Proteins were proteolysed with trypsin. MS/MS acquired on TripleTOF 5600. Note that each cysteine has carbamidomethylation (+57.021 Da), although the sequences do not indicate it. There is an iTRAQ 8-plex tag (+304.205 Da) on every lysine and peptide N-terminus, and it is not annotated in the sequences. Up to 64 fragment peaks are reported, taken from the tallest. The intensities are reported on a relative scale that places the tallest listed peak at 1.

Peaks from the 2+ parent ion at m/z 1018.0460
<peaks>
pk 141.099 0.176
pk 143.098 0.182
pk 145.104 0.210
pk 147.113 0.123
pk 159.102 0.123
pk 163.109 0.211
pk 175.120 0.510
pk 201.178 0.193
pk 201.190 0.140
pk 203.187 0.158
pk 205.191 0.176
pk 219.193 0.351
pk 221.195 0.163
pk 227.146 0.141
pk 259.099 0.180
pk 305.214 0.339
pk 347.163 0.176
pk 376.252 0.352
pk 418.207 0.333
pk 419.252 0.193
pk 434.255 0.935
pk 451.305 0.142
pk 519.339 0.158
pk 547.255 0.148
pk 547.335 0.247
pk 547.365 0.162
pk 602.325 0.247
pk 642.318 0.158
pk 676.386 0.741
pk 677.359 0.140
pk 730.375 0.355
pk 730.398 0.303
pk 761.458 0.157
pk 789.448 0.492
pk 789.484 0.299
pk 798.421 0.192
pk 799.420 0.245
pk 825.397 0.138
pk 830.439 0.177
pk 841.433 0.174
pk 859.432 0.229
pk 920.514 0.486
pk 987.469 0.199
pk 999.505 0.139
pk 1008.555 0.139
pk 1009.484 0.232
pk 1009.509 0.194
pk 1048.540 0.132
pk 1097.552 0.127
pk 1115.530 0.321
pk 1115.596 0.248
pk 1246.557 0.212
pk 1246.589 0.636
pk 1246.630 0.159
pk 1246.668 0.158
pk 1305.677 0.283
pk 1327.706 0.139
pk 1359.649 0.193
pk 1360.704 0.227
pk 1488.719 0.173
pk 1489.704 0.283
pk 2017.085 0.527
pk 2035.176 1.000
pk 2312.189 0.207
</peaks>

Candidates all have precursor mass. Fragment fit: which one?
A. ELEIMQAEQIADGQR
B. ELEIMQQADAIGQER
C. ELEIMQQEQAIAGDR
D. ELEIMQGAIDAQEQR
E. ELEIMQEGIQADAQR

C (ELEIMQQEQAIAGDR).

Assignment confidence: firm, 99%
What each peak is:
| m/z | ion |
|---|---|
| 175.120 | y1 |
| 305.214 | intact tag |
| 347.163 | y3 |
| 418.207 | y4 |
| 434.255 | b1 |
| 519.339 | a2 |
| 547.335 | b2 |
| 602.325 | y6 |
| 676.386 | b3 |
| 730.375 | y7 |
| 859.432 | y8 |
| 920.514 | b5 |
| 987.469 | y9 |
| 1009.509 | precursor-17^2 |
| 1097.552 | y10-18 |
| 1115.530 | y10 |
| 1246.589 | y11 |
| 1305.677 | b8 |
| 1359.649 | y12 |
| 1488.719 | y13 |